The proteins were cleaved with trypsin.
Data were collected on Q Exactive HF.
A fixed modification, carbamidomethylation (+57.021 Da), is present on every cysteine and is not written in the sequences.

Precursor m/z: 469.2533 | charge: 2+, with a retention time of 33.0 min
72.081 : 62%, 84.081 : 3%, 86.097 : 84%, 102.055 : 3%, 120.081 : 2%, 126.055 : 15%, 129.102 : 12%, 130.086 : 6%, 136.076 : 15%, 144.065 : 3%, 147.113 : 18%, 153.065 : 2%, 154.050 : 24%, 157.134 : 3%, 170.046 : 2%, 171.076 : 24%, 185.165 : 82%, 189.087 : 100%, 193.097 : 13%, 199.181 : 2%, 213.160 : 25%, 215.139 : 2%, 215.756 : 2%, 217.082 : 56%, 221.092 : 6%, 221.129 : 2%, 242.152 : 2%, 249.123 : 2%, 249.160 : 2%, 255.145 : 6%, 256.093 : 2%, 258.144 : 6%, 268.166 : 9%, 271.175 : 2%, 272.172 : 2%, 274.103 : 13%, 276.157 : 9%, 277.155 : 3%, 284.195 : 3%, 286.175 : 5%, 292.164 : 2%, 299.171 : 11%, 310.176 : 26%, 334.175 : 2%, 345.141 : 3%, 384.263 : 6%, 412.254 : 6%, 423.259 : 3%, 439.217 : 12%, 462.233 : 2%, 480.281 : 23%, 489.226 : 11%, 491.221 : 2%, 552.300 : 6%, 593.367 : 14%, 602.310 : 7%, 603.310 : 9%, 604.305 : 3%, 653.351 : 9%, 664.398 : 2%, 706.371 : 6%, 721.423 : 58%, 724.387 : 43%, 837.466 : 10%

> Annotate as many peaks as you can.
* 147.113 = y1 +K
* 310.176 = y2 +Y
* 423.259 = y3 +L
* 480.281 = y4 +G
* 593.367 = y5 +L
* 664.398 = y6 +A
* 721.423 = y7 +G
* 217.082 = b2 +SE
* 274.103 = b3 +G
* 345.141 = b4 +A
* 129.102 = y1-H2O
* 130.086 = y1-NH3
* 292.164 = y2-H2O
* 256.093 = b3-H2O
* 189.087 = a2
* 249.160 = internal-LY-CO
* 277.155 = internal-LY
* 284.195 = internal-LGL
* 299.171 = internal-GALG
* 334.175 = internal-GLY
* 84.081 = imm. K-NH3
* 86.097 = imm. L/I
* 102.055 = imm. E
* 136.076 = imm. Y

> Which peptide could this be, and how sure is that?
SEGALGLYK 0.99

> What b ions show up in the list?
b2, b3 and b4.

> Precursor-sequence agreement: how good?
m/z calculated: 469.2531. Resulting error: +0.4 ppm.

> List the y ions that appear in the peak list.
y1, y2, y3, y4, y5, y6 and y7.

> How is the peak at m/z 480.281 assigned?
Assignment for m/z 480.281: y4, i.e. the last 4 residues (GLYK), charge 1+.